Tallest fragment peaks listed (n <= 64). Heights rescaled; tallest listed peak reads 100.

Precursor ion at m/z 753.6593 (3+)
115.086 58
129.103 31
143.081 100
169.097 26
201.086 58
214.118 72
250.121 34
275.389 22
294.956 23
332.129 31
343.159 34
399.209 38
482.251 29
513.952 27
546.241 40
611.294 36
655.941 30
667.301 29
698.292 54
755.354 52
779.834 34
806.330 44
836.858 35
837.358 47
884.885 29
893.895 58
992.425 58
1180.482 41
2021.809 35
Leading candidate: AAAEMLNYGGTGMSVMEM(+15.99)SHR
Match probability: 80%
Runners-up: AAAEMLNYGGTGMSVM(+15.99)EMSHR (confidence 20%)
Same sequence; the site is what is uncertain.
Source protein: Phosphoserine aminotransferase (serC, A0A4P9CB50); Observed mass: 2257.956 Da
Fragment ions, taking the likeliest candidate:
- 143.08: b(2)
- 214.12: b(3)
- 115.09: a(2)
- 992.43: y(8)
- 201.09: int AE
- 698.29: y(13)^2
- 837.36: y(15)^2 isotope
- 806.33: y(6)
- 1180.48: y(10)
- 546.24: y(4)
- 399.21: y(3)
- 836.86: y(15)^2
- 343.16: b(4)
- 779.83: y(14)^2
- 332.13: int AEM
- 884.89: y(16)-17^2

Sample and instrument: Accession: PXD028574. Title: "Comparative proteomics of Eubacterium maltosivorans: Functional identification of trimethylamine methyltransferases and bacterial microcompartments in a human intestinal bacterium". The sample is from Eubacterium maltosivorans. Recorded for this sample: material: cells; medium: basal medium with 2.5 g/L peptone and 2.5 g/L yeast extract; time: late exponential phase. For digestion, trypsin was used. Instrument: Orbitrap Exploris 480; fragmentation: HCD.